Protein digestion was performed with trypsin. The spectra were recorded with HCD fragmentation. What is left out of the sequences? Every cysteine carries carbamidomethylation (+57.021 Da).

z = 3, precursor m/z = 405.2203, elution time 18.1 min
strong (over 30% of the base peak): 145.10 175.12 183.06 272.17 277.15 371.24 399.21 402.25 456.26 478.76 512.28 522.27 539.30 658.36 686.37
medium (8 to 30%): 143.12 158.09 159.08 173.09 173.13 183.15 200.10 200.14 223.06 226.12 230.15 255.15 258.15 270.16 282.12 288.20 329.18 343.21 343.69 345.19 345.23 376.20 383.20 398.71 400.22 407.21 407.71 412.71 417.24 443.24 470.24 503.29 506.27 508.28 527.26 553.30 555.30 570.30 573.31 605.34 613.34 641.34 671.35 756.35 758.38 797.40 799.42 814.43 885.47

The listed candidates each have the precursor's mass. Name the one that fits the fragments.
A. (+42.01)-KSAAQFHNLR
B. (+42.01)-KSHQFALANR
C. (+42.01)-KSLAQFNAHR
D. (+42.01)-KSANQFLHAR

A = (+42.01)-KSAAQFHNLR. The counts of b and y ions that match are 16 for A, 4 for B, 4 for C and 7 for D.

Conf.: 0.98
What each peak is: y1+ at 175.12, y4+ at 539.30, y9++ at 522.27, y5+ at 686.37, y3+ at 402.25, y8++ at 478.76, int(SA) at 159.08, y6+ at 814.43, y7++ at 443.24, int(AQ) at 200.10, y7+ at 885.47, y2+ at 288.20, b4+ at 400.22, a2+ at 230.15, y6++ at 407.71, y4++ at 270.16, y5++ at 343.69, b2+ at 258.15, b3+ at 329.18, y1-NH3+ at 158.09, a1+ at 143.12, y6-NH3+ at 797.40, y8-NH3++ at 470.24